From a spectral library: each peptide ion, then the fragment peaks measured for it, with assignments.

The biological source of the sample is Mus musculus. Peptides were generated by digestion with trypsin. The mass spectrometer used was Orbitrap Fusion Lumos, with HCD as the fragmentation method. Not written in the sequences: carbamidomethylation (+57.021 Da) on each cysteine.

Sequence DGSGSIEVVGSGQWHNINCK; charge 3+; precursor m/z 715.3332
129.10(11%) y(1)-18,
133.04(5%) Imm-C(cam),
136.08(5%),
145.06(18%) a(2),
147.11(11%) y(1),
160.04(6%),
171.15(6%),
173.05(24%) b(2),
173.13(9%) internal SI-28,
173.48(9%),
173.50(12%),
178.05(28%),
183.11(5%) internal SI-18,
196.07(5%),
201.12(19%) internal SI,
210.02(48%),
212.02(15%),
214.08(10%),
229.12(15%) internal EV,
232.09(15%) a(3),
240.13(7%),
242.08(14%) b(3)-18,
243.13(16%) internal IE,
246.16(5%),
260.09(14%) b(3),
271.10(6%),
275.08(6%) internal NC,
299.10(18%) b(4)-18,
307.14(25%) y(2),
310.18(5%),
317.11(9%) b(4),
327.16(5%),
330.17(8%) internal SIE,
342.20(9%) internal IEV,
350.11(7%),
351.09(7%),
355.16(5%),
358.14(4%),
368.12(16%),
369.18(5%),
386.13(28%) b(5)-18,
387.19(7%) internal GSIE,
404.15(17%) b(5),
421.19(27%) y(3),
453.21(7%),
463.20(4%),
471.22(10%),
481.20(14%),
486.25(5%),
499.21(13%) b(6)-18,
517.23(7%) b(6),
534.27(12%) y(4),
578.77(13%) y(9)^2,
602.33(5%),
610.25(6%),
622.29(20%) y(10)^2,
628.26(9%) b(7)-18,
641.79(6%) y(11)-18^2,
642.29(15%) y(11)-17^2,
646.27(7%) b(7),
648.31(31%) y(5),
650.80(87%) y(11)^2,
653.28(5%),
691.32(5%) y(12)-18^2,
691.82(10%) y(12)-17^2,
700.33(100%) y(12)^2,
706.37(12%),
706.87(14%),
709.32(6%),
727.33(5%) b(8)-18,
740.86(5%) y(13)-18^2,
741.35(6%) y(13)-17^2,
745.33(4%) b(8),
749.87(53%) y(13)^2,
785.37(36%) y(6),
796.87(5%),
805.38(26%) y(14)-18^2,
805.88(35%) y(14)-17^2,
814.39(70%) y(14)^2,
862.41(4%) b(17)^2,
868.97(5%),
870.93(27%) y(15)^2,
880.41(8%),
914.44(10%) y(16)^2,
918.47(5%),
942.95(12%) y(17)^2,
943.46(17%) y(17)^2 isotope,
971.45(26%) y(7),
979.47(6%),
980.46(5%),
1035.55(5%),
1093.53(5%),
1094.51(6%),
1099.52(5%) y(8),
1156.53(15%) y(9),
1207.56(5%),
1243.57(8%) y(10),
1283.56(6%) y(11)-17,
1300.59(34%) y(11),
1399.65(13%) y(12)
P(correct): 99%

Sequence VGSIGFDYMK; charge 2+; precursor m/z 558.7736
120.08(32%) Imm-F,
129.10(58%) a(2),
130.09(14%) y(1)-17,
131.12(36%),
136.07(22%) Imm-Y,
141.10(7%),
147.11(27%) y(1),
155.12(9%),
157.10(17%) b(2),
159.09(30%),
169.13(19%),
172.11(9%),
173.13(21%),
173.49(31%),
173.51(23%),
175.12(18%),
178.05(12%),
185.16(11%),
187.14(30%),
197.13(13%),
199.18(18%),
201.12(12%),
210.02(13%),
212.10(9%),
215.14(24%),
217.14(33%),
225.12(23%),
226.12(14%) b(3)-18,
227.17(18%),
233.13(48%),
240.14(7%),
242.15(34%),
244.13(18%) b(3),
260.20(8%),
261.13(19%) y(2)-17,
278.15(8%) y(2),
288.17(7%),
300.17(9%),
303.11(15%),
310.21(20%),
311.21(12%),
315.18(10%),
316.16(11%),
320.12(8%),
333.19(100%),
360.20(15%),
374.21(16%),
441.22(10%) y(3),
446.28(12%),
479.09(8%),
479.27(11%),
493.75(22%),
526.26(8%),
533.31(19%),
535.78(7%),
544.28(15%),
544.78(18%),
546.29(7%),
556.25(10%) y(4),
571.30(50%),
572.29(40%),
600.83(11%),
601.32(14%),
606.29(7%),
617.32(8%),
627.85(9%),
648.34(21%),
651.35(14%),
651.85(23%),
659.85(9%),
660.34(8%),
684.39(8%),
699.39(24%),
702.40(49%),
708.40(14%),
716.39(10%),
718.38(21%),
732.88(7%),
747.41(20%),
748.40(9%),
760.34(52%) y(6),
770.40(8%),
798.47(7%),
799.46(10%),
831.47(8%),
859.44(11%),
874.42(9%),
876.45(75%),
890.46(13%),
899.50(7%),
956.53(14%),
957.52(19%),
960.47(10%),
961.46(10%),
978.54(7%),
987.48(24%),
1004.50(14%),
1017.48(20%) y(9),
1018.48(23%) y(9) isotope,
1088.56(14%)
P(correct): 99%

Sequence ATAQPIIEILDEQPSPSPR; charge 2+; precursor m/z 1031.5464
120.32(7%),
145.10(16%) a(2),
149.45(10%),
149.46(13%),
149.47(45%),
149.48(13%),
149.49(11%),
155.08(19%) b(2)-18,
173.09(62%) b(2),
173.49(81%),
178.05(11%),
183.15(28%),
188.85(13%),
200.10(48%),
210.02(17%),
211.14(27%),
226.12(54%) b(3)-18,
248.31(12%),
261.16(56%),
301.15(14%) internal TAQ,
324.23(23%) internal PII,
372.19(36%) b(4),
372.35(13%),
373.54(12%),
388.19(13%),
453.27(31%) internal PIIE,
456.25(18%) y(4),
566.36(31%) internal PIIEI,
582.32(20%) b(6),
640.34(100%) y(6),
768.40(32%) y(7),
788.02(13%),
794.46(17%),
846.46(43%),
897.45(27%) y(8),
901.48(32%) y(16)-17^2,
1012.47(50%) y(9),
1013.48(55%) y(9) isotope,
1125.56(53%) y(10),
1126.56(70%) y(10) isotope,
1238.64(24%) y(11),
1239.64(51%),
1367.69(27%) y(12),
1368.69(53%),
1369.67(27%),
1480.78(33%) y(13),
1481.77(39%) y(13) isotope,
1691.91(58%)
P(correct): 99%